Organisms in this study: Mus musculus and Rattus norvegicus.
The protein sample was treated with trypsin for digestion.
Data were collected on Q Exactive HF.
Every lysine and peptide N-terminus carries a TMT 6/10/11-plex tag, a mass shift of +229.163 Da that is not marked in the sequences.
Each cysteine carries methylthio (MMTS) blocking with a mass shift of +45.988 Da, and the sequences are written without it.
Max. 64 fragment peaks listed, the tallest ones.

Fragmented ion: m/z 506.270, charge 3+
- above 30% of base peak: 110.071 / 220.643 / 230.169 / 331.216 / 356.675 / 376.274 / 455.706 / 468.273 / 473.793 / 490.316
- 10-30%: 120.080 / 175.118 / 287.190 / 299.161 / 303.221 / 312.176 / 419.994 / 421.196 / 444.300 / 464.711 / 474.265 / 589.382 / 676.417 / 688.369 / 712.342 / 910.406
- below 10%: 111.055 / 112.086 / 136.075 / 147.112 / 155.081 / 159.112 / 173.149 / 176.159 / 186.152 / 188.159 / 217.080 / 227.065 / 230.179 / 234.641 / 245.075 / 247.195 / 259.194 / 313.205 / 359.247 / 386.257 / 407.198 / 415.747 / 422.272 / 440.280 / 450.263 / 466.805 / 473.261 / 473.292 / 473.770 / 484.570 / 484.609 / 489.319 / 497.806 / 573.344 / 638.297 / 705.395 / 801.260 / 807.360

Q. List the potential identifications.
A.
#1 THEDESVNK, probability 0.99

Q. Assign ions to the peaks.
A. 110.071 -> Imm-H, 217.080 -> internal ES, 227.065 -> internal ED-H2O, 230.169 -> tag ion, 234.641 -> b2^2+, 245.075 -> internal ED, 299.161 -> b3^2+, 303.221 -> a1, 331.216 -> b1, 356.675 -> b4^2+, 359.247 -> y1-NH3, 376.274 -> y1, 421.196 -> b5^2+, 440.280 -> a2, 450.263 -> b2-H2O, 455.706 -> b6-H2O^2+, 464.711 -> b6^2+, 468.273 -> b2, 473.292 -> y2-NH3, 490.316 -> y2, 589.382 -> y3, 676.417 -> y4, 712.342 -> b4, 910.406 -> b6-H2O